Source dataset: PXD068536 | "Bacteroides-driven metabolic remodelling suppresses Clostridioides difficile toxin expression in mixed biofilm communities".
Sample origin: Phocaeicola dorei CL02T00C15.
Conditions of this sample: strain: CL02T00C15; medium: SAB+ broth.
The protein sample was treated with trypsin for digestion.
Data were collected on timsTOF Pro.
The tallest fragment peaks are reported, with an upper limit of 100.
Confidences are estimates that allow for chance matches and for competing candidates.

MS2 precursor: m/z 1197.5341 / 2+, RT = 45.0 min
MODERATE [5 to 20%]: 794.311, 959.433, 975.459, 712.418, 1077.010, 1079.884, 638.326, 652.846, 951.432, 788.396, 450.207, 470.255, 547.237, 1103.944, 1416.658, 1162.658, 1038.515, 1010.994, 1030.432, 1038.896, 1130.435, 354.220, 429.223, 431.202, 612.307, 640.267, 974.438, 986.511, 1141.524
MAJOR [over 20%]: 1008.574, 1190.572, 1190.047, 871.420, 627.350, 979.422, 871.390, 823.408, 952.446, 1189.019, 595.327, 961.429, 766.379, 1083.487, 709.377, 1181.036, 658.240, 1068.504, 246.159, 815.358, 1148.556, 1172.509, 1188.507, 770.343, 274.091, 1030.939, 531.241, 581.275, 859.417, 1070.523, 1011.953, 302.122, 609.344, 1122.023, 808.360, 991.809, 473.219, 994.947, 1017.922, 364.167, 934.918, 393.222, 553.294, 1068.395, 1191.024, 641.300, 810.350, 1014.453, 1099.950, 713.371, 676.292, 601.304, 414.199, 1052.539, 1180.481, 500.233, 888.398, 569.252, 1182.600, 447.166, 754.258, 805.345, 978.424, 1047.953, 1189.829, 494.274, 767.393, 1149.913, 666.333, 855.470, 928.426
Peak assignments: 246.159 = y(2); 393.222 = y(3); 473.219 = b(4); 494.274 = y(4); 569.252 = b(5)-H2O; 595.327 = y(5); 766.379 = y(7); 815.358 = b(7); 823.408 = y(8); 952.446 = y(9); 961.429 = y(17) 2+; 978.424 = b(8); 1011.953 = y(18) 2+; 1068.504 = y(19) 2+; 1083.487 = y(10); 1180.481 = b(10)-H2O; 1189.019 = precursor-NH3 2+; 1416.658 = y(13)
Sequence: EELTNNNYGYLMEGGNTTFAR [firm, 99%]
Calculated monoisotopic mass: 2393.0594 Da
Intensity explained: 22%